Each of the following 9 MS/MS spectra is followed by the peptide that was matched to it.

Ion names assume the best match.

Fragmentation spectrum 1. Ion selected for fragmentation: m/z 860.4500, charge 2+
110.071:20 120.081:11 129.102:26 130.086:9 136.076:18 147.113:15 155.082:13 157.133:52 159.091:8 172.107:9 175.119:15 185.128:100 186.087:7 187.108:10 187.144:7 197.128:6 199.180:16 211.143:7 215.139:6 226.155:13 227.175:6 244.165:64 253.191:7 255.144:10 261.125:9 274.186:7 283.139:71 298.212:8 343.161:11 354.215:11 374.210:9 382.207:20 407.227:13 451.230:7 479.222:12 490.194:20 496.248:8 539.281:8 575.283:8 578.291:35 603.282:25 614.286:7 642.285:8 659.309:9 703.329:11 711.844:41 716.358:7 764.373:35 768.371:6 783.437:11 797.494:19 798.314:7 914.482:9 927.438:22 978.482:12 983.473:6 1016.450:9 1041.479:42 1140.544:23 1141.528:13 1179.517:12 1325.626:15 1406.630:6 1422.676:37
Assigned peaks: y1-H2O at 129.10, y1-NH3 at 130.09, Y immonium at 136.08, y1 at 147.11, internal-PG at 155.08, a2 at 157.13, W immonium at 159.09, b2 at 185.13, internal-GQ at 186.09, internal-LL-CO at 199.18, internal-LP at 211.14, y2-H2O at 226.16, internal-LL at 227.18, y2 at 244.17, internal-YP at 261.13, internal-PGQ at 283.14, b3 at 298.21, internal-PGQV at 382.21, y3 at 407.23, internal-PGQVN at 496.25, y5 at 578.29, internal-PGQVNY at 659.31, y12-NH3(2+) at 703.33, y12(2+) at 711.84, y6 at 764.37, y7 at 927.44, y8 at 1041.48, y9 at 1140.54, y11 at 1325.63, y12 at 1422.68
Top candidate: ALLPGQVNYWGNYPK - high
Modifications: none | Precursor error: +4.3 ppm | Matched intensity: 68% | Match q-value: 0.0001 | Measured neutral mass: 1718.885 Da

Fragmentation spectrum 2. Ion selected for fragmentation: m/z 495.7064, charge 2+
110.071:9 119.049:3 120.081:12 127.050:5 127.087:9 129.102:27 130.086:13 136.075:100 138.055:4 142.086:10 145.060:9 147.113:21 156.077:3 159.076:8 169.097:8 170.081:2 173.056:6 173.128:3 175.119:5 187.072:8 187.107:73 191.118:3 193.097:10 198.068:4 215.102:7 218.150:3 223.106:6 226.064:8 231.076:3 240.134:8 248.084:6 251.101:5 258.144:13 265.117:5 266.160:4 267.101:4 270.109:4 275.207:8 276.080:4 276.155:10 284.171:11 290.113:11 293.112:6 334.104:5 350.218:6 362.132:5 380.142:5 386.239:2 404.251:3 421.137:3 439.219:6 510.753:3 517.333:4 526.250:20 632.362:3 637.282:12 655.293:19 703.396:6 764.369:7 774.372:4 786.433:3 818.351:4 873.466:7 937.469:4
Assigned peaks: y1-H2O at 129.10, y1-NH3 at 130.09, Y immonium at 136.08, a2 at 145.06, y1 at 147.11, b2 at 173.06, y2-H2O at 258.14, y2 at 276.16, internal-YES-H2O at 362.13, internal-YES at 380.14, y3 at 439.22, y4 at 526.25, y5-H2O at 637.28, y5 at 655.29, y6 at 818.35
Top candidate: DGYESYEK - high
Modifications: none | Precursor error: +0.4 ppm | Matched intensity: 44% | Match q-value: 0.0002 | Measured neutral mass: 989.398 Da

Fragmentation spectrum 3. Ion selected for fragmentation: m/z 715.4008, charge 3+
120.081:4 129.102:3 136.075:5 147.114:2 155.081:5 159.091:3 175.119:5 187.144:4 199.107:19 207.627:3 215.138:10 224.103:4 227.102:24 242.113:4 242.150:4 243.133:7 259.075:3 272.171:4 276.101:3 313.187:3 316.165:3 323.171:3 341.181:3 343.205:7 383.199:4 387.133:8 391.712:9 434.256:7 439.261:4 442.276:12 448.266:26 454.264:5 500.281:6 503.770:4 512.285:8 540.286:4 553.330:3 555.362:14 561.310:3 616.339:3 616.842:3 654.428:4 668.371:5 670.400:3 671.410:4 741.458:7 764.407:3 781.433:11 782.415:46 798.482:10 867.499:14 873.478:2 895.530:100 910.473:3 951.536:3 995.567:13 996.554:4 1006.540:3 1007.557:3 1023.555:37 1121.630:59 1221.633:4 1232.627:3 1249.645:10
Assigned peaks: internal-PG at 155.08, y1 at 175.12, internal-PE-CO at 199.11, a2 at 215.14, internal-PGS-H2O at 224.10, internal-PE at 227.10, internal-PGS at 242.11, internal-IQ at 242.15, b2 at 243.13, y2 at 272.17, internal-PGSV at 341.18, y3 at 343.21, b7-NH3(2+) at 383.20, b7(2+) at 391.71, y9-H2O(2+) at 439.26, y4 at 442.28, y9(2+) at 448.27, internal-PGSVL at 454.26, b4 at 500.28, b9-NH3(2+) at 503.77, b9(2+) at 512.29, internal-PGSVLV at 553.33, y5 at 555.36, y11(2+) at 561.31, y12-H2O(2+) at 616.34, y12-NH3(2+) at 616.84, y6 at 654.43, b6 at 668.37, y7 at 741.46, b7-H2O at 764.41, b7 at 782.42, y8 at 798.48, y9 at 895.53, y18(2+) at 951.54, a9 at 995.57, b9-NH3 at 1006.54, y10-NH3 at 1007.56, b9 at 1023.56, y11 at 1121.63, b11-NH3 at 1232.63, b11 at 1249.65
Top candidate: LETRPANIQPEPGSVLVAPR - high
Modifications: none | Precursor error: +2.6 ppm | Matched intensity: 83% | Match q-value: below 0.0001 | Measured neutral mass: 2143.181 Da

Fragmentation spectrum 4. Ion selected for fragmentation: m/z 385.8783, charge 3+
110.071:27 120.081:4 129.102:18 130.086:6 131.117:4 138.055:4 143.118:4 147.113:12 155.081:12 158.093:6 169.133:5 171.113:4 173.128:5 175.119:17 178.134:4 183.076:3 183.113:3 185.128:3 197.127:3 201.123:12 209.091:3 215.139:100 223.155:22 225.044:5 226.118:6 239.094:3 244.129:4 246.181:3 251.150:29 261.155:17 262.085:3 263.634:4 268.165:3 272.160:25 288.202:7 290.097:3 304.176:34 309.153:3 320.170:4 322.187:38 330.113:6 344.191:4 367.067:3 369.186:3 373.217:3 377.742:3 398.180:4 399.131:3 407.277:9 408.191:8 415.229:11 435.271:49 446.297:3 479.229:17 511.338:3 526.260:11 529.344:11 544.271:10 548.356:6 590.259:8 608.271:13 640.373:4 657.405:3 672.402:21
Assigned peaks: H immonium at 110.07, y1-H2O at 129.10, y1-NH3 at 130.09, y1 at 147.11, internal-IA at 185.13, a2 at 223.16, y2-NH3 at 244.13, b2 at 251.15, y2 at 261.16, internal-M(ox)N at 262.09, b3-H2O at 304.18, b3 at 322.19, y3-CH4SO at 344.19, a4 at 407.28, y3 at 408.19, y4-CH4SO at 415.23, b4 at 435.27, y4 at 479.23, y5-CH4SO at 544.27, b5 at 548.36, y5-H2O at 590.26, y5 at 608.27
Top candidate: HIALLEAM(ox)NK - high
Modifications: oxidation on M8 | Precursor error: +1.1 ppm | Matched intensity: 51% | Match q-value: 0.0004 | Measured neutral mass: 1154.613 Da

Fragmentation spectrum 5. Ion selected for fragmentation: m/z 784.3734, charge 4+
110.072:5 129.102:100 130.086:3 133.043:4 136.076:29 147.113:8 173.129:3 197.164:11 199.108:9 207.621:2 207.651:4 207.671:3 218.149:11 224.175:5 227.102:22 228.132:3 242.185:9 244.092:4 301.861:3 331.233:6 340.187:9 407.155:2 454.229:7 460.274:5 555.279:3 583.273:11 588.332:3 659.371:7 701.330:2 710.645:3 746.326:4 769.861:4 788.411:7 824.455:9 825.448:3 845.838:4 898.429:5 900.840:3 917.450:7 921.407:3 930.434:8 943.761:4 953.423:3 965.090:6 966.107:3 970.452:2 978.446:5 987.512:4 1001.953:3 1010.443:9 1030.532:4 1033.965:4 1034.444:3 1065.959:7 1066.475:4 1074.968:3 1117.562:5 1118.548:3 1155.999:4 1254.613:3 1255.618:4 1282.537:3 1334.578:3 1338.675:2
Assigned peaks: H immonium at 110.07, y1-H2O at 129.10, y1-NH3 at 130.09, C(cam) immonium at 133.04, Y immonium at 136.08, y1 at 147.11, y2 at 218.15, b2-H2O at 224.18, b2 at 242.19, y3 at 331.23, internal-IPE at 340.19, internal-NEY at 407.16, internal-PELN at 454.23, y4 at 460.27, internal-PELNE at 583.27, y5 at 588.33, y6 at 659.37, y12(2+) at 701.33, y13(2+) at 769.86, y7 at 788.41, b7 at 824.46, y16-CH4SO(2+) at 898.43, y8 at 917.45, y16-H2O(2+) at 921.41, y16(2+) at 930.43, y24(3+) at 965.09, y17-CH4SO(2+) at 978.45, b8 at 987.51, y17(2+) at 1010.44, y9 at 1030.53, y18-NH3(2+) at 1065.96, y10 at 1117.56, y19(2+) at 1156.00, y11 at 1254.61, y11 isotope at 1255.62
Top candidate: KIPELNEYQC(cam)GTYHM(ox)HSLEEAQEIAK - high
Modifications: carbamidomethylation on C10 and oxidation on M15 | Precursor error: +5.1 ppm | Matched intensity: 72% | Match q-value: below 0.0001 | Measured neutral mass: 3133.464 Da

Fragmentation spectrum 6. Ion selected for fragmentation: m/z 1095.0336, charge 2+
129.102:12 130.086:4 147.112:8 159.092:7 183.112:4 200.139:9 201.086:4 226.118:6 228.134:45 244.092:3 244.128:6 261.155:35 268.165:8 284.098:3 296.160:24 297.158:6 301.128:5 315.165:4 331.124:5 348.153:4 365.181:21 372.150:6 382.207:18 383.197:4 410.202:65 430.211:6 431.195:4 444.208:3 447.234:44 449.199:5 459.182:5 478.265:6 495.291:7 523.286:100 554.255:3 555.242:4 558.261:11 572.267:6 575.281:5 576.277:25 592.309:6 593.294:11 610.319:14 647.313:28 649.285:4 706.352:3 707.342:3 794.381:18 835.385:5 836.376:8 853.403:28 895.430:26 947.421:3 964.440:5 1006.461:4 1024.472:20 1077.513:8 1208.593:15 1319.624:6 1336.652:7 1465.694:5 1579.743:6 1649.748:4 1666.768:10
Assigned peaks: y1-H2O at 129.10, y1-NH3 at 130.09, y1 at 147.11, W immonium at 159.09, internal-LN-CO at 200.14, internal-AE at 201.09, internal-LN at 228.13, internal-NE at 244.09, y2-NH3 at 244.13, y2 at 261.16, a3 at 268.17, b3 at 296.16, internal-WN at 301.13, internal-NLS at 315.17, internal-SNE at 331.12, internal-FAE at 348.15, internal-NEQ at 372.15, a4 at 382.21, b4 at 410.20, y3-NH3 at 430.21, internal-LSNE at 444.21, y3 at 447.23, internal-AETF at 449.20, internal-SNEQ at 459.18, a5 at 495.29, b5 at 523.29, y4-H2O at 558.26, y4 at 576.28, b6-H2O at 592.31, b6-NH3 at 593.29, b6 at 610.32, y5 at 647.31, b7-H2O at 706.35, b7-NH3 at 707.34, y6 at 794.38, b8-H2O at 835.39, b8-NH3 at 836.38, b8 at 853.40, y7 at 895.43, b9-NH3 at 964.44, y8-H2O at 1006.46, y8 at 1024.47, b10-NH3 at 1077.51, y10 at 1208.59, y11-NH3 at 1319.62, y11 at 1336.65, y12 at 1465.69, y13 at 1579.74, y14-NH3 at 1649.75, y14 at 1666.77
Top candidate: (pyro)-QALNLSNEQLAETFAEWNK - high
Modifications: cyclisation to pyroglutamate on the N-terminus | Precursor error: +4.1 ppm | Matched intensity: 90% | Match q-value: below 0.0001 | Measured neutral mass: 2188.053 Da

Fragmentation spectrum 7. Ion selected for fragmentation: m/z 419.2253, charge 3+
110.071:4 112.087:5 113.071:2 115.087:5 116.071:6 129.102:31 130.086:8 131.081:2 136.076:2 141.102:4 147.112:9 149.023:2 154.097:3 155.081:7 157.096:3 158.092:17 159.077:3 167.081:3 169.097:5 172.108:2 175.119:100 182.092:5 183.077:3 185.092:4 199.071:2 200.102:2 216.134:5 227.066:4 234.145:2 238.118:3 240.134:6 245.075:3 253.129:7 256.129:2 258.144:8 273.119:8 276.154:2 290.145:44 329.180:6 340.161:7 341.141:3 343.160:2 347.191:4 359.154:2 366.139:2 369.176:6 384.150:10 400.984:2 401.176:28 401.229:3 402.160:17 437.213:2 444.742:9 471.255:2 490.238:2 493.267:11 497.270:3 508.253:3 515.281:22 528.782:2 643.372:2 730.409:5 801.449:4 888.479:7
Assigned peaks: y1-H2O at 129.10, y1-NH3 at 130.09, y1 at 147.11, a2 at 172.11, b2-H2O at 182.09, b2-NH3 at 183.08, b2 at 200.10, internal-APS-H2O at 238.12, internal-AAP at 240.13, b3-H2O at 253.13, internal-APS at 256.13, y5(2+) at 258.14, y2 at 276.15, y3-H2O at 329.18, internal-PSAS at 343.16, y3 at 347.19, internal-PAAE at 369.18, y8(2+) at 401.23, b5-H2O at 437.21, y9(2+) at 444.74, internal-PSASK at 471.26, y10(2+) at 493.27, y5-H2O at 497.27, b6-H2O at 508.25, y5 at 515.28, y11(2+) at 528.78, y6 at 643.37, y7 at 730.41, y8 at 801.45, y9 at 888.48
Top candidate: QAAPSASKPAAEK - high
Modifications: none | Precursor error: -2.2 ppm | Matched intensity: 36% | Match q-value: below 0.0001 | Measured neutral mass: 1254.654 Da

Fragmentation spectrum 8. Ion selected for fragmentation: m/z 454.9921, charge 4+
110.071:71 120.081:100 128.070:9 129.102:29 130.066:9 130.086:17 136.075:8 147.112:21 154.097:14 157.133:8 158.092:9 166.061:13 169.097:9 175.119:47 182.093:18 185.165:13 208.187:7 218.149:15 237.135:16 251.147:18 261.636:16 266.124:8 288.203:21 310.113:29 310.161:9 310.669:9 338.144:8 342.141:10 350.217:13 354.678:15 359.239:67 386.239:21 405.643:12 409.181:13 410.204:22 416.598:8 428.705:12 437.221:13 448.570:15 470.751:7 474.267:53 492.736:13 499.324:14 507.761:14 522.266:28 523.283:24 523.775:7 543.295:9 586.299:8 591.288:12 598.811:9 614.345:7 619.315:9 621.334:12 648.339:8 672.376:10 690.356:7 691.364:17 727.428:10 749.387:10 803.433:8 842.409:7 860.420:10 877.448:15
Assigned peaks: H immonium at 110.07, F immonium at 120.08, y1-NH3 at 158.09, internal-PA at 169.10, y1 at 175.12, a2 at 185.17, internal-VH at 237.14, b5(2+) at 261.64, internal-HQ at 266.12, y2 at 288.20, internal-HGD at 310.11, b6(2+) at 310.16, b3 at 350.22, y3 at 359.24, internal-VHGD at 409.18, b12(3+) at 448.57, b9(2+) at 470.75, y4 at 474.27, y8(2+) at 507.76, b5 at 522.27, b11(2+) at 598.81, b6 at 619.32, y5 at 621.33, y11(2+) at 648.34, b7 at 690.36, y6 at 749.39, b8 at 803.43, y7-NH3 at 860.42, y7 at 877.45
Top candidate: IVHGDPALHQQFDAIR - high
Modifications: none | Precursor error: +0.7 ppm | Matched intensity: 58% | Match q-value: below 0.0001 | Measured neutral mass: 1815.939 Da

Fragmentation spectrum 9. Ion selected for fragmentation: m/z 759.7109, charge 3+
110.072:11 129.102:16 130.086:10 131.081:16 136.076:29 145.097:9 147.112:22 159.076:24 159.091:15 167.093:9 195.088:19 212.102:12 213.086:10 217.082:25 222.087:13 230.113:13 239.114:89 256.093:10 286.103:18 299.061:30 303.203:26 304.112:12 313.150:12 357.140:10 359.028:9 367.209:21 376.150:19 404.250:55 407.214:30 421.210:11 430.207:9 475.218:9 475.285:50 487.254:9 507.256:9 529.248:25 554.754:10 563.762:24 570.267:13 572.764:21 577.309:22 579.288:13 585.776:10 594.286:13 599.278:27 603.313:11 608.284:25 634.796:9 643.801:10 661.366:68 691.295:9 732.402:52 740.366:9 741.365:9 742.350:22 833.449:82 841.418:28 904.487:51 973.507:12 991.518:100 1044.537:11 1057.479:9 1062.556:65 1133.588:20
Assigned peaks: H immonium at 110.07, y1-H2O at 129.10, y1-NH3 at 130.09, internal-SA-CO at 131.08, Y immonium at 136.08, y1 at 147.11, internal-SA at 159.08, W immonium at 159.09, internal-SAA-H2O at 212.10, internal-PD at 213.09, internal-TD at 217.08, internal-SAA at 230.11, b2 at 239.11, internal-TDS-H2O at 286.10, y3 at 303.20, internal-TDS at 304.11, b3 at 367.21, internal-PDY at 376.15, y4 at 404.25, b7(2+) at 421.21, internal-ATAW at 430.21, internal-PDYV at 475.22, y5 at 475.29, y10-H2O(2+) at 487.25, b9(2+) at 529.25, b10-H2O(2+) at 563.76, b10(2+) at 572.76, b5 at 579.29, b11-H2O(2+) at 599.28, b11(2+) at 608.28, b12-H2O(2+) at 634.80, b12(2+) at 643.80, y6 at 661.37, internal-PDYVTD at 691.30, y7 at 732.40, b6 at 742.35, y8 at 833.45, b7 at 841.42, y9 at 904.49, y10-H2O at 973.51, y10 at 991.52, y11-H2O at 1044.54, y11 at 1062.56, y12 at 1133.59
Top candidate: THKPDYVTDSAASATAWATGVK - high
Modifications: none | Precursor error: +1.6 ppm | Matched intensity: 82% | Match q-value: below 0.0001 | Measured neutral mass: 2276.111 Da

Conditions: The digest was prepared with trypsin. Instrument: Q Exactive; fragmentation: HCD.